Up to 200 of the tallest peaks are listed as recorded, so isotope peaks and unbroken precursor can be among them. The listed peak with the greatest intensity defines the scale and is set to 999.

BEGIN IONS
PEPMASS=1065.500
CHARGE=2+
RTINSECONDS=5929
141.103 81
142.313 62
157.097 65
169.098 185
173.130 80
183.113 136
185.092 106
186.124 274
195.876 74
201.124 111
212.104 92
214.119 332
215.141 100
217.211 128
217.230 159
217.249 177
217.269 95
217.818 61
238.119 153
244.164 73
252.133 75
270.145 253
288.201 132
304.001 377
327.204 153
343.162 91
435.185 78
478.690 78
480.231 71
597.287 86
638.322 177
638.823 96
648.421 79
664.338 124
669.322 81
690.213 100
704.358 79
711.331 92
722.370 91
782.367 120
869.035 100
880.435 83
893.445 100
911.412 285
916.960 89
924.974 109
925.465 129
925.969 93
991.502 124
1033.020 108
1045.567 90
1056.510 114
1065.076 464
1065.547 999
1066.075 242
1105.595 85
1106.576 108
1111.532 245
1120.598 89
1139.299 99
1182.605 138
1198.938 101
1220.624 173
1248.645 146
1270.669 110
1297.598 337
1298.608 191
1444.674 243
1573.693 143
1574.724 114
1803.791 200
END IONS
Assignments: 597.29 y5, 711.33 y6 +N, 782.37 y7 +A, 911.41 y8 +E, 1111.53 y10 +TV, 1297.60 y12 +GE, 1444.67 y13 +F, 1573.69 y14 +E, 1803.79 y16 +TE, 214.12 b2 +NV, 327.20 b3 +L, 186.12 a2, 435.19 FGET internal, 1298.61 y12 isotope
Best match: NVLTEEFGETVEANSSFEK
Assignment confidence: 0.99
Could also be: n/a
Modifications: none
Monoisotopic mass: 2128.9801 Da
Share of listed intensity explained: 26%
Bond coverage: 10 of 18
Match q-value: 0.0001
From protein: Arrestin 3a, retinal (X-arrestin) isoform X1 (arr3a, A0AC58GJK7)
Protein positions: 320-338
Species: Danio rerio
Neutral mass: 2128.985 Da

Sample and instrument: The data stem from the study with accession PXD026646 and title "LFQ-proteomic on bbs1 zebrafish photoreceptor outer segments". In terms of species, the sample is from Danio rerio. Sample details: material: photoreceptor outer segments (retina); genotype: bbs1 knockout; time: adult, 5 months; extract: sucrose gradient enriched outer segments. Proteins were digested with trypsin. Precursors were fragmented using HCD; instrument: Q Exactive HF.